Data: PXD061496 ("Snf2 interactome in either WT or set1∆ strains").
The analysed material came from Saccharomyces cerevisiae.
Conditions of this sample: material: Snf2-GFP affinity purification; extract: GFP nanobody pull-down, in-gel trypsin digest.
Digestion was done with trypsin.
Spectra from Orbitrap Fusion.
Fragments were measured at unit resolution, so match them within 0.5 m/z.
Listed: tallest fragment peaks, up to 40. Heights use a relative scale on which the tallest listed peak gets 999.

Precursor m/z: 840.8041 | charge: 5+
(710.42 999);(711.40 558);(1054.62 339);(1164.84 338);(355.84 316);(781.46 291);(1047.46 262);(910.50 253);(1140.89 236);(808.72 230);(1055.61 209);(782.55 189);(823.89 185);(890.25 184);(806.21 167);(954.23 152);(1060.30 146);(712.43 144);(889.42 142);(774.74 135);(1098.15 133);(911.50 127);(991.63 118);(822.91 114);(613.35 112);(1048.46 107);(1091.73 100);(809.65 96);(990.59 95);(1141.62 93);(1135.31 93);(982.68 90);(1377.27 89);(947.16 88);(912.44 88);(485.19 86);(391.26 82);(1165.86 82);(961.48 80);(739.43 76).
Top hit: N[+0.9840]PFNKPNIETGENHNGQSISNEN[+0.9840]DVKPISIEAPQFYR
Est. probability: 10%
Other possibilities: N[+0.9840]PFNKPNIETGENHN[+0.9840]GQSISNENDVKPISIEAPQFYR, probability 10%; NPFNKPNIETGENHN[+0.9840]GQSISNEN[+0.9840]DVKPISIEAPQFYR, probability 5%; NPFNKPNIETGEN[+0.9840]HN[+0.9840]GQSISNENDVKPISIEAPQFYR, probability 5%
Ion assignments (top candidate):
y5^2 355.84
y6^2 391.26
y3 485.19
y4 613.35
y5 710.42
y5+i 711.40
y13^2 774.74
y6 781.46
y6+i 782.55
b22^3 808.72
y15^2 889.42
y7 910.50
y7+i 911.50
b17^2 947.16
y16^2 954.23
b18^2 990.59
b19^2 1047.46
y18^2 1054.62
b31^3 1140.89